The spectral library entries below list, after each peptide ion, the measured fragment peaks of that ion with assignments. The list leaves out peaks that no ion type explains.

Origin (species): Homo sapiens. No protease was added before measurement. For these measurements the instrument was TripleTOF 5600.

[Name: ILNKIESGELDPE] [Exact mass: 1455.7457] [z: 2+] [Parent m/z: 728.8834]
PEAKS
(199.179 12%) <a2>
(243.136 8%) <internal-IE>
(245.112 100%) <y2>
(341.219 8%) <b3>
(360.136 13%) <y3>
(469.316 11%) <b4>
(554.399 2%) <a5>
(564.395 8%) <b5-H2O>
(565.372 3%) <b5-NH3>
(582.399 14%) <b5>
(606.830 2%) <b11^2>
(659.291 2%) <y6>
(711.444 23%) <b6>
(780.464 4%) <b7-H2O>
(798.470 6%) <b7>
(875.366 3%) <y8>
(956.558 3%) <a9>
(984.540 8%) <b9>
(1097.633 13%) <b10>
(1194.636 10%) <b11-H2O>
Reliability: 99%

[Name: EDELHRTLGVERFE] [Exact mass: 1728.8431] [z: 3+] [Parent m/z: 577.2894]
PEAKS
(102.056 3%) <a1>
(110.073 2%) <imm. H>
(120.081 2%) <imm. F>
(217.075 3%) <a2>
(227.065 3%) <b2-H2O>
(245.077 3%) <b2>
(295.130 2%) <y2>
(356.106 2%) <b3-H2O>
(381.673 2%) <b6-H2O^2>
(432.209 2%) <b7-H2O^2>
(441.208 5%) <b7^2>
(497.751 2%) <b8^2>
(580.285 3%) <y4>
(631.326 2%) <b11-H2O^2>
(736.375 9%) <y6>
(849.456 3%) <y7>
(950.496 5%) <y8>
(1033.508 2%) <b9-H2O>
(1106.585 9%) <y9>
(1243.671 23%) <y10>
(1356.742 20%) <y11>
(1485.794 8%) <y12>
(1582.785 3%) <b13>
(1729.861 100%) <precursor>
Reliability: 99%